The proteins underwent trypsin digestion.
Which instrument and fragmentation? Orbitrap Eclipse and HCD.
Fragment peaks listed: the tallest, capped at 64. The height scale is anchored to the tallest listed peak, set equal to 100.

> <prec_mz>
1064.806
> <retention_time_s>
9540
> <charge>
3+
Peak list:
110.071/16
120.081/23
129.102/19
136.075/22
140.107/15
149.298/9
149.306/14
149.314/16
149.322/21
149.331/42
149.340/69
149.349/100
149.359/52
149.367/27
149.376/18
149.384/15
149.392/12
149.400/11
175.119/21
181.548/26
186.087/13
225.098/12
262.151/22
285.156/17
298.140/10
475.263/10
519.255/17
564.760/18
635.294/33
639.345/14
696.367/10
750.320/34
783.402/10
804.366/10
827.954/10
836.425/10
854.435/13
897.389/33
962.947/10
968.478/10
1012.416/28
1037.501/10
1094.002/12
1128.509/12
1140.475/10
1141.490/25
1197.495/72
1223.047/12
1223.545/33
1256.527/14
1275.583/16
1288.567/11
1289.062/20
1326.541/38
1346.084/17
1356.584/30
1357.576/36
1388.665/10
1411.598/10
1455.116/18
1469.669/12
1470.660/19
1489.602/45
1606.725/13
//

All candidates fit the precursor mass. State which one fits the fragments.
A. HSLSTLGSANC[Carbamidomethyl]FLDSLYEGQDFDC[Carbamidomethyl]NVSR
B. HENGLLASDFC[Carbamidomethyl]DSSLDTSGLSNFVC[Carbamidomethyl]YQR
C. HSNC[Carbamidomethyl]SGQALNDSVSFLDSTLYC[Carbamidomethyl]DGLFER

A
Matching the b and y ions to the spectrum gives 21 for A, 2 for B and 3 for C.

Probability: 99%
Assigned peaks: 175.119 = y1 | 262.151 = y2 | 475.263 = y4 | 635.294 = y5 | 750.320 = y6 | 897.389 = y7 | 1012.416 = y8 | 1140.475 = y9 | 1197.495 = y10 | 1326.541 = y11 | 1489.602 = y12 | 225.098 = b2 | 639.345 = b6 | 696.367 = b7 | 783.402 = b8 | 854.435 = b9 | 968.478 = b10 | 1128.509 = b11 | 564.760 = b11 2+ | 1275.583 = b12 | 1388.665 = b13 | 836.425 = b9-H2O | 110.071 = immonium H | 120.081 = immonium F | 136.075 = immonium Y
Likely interfering peptide: VGQSMNMGSDFDVFAHITNNTAEEYVC[Carbamidomethyl]R (3+, m/z 1064.80): 285.156 = b3 | 1141.490 = y9 | 1356.584 = y11 | 1469.669 = y12 | 1606.725 = y13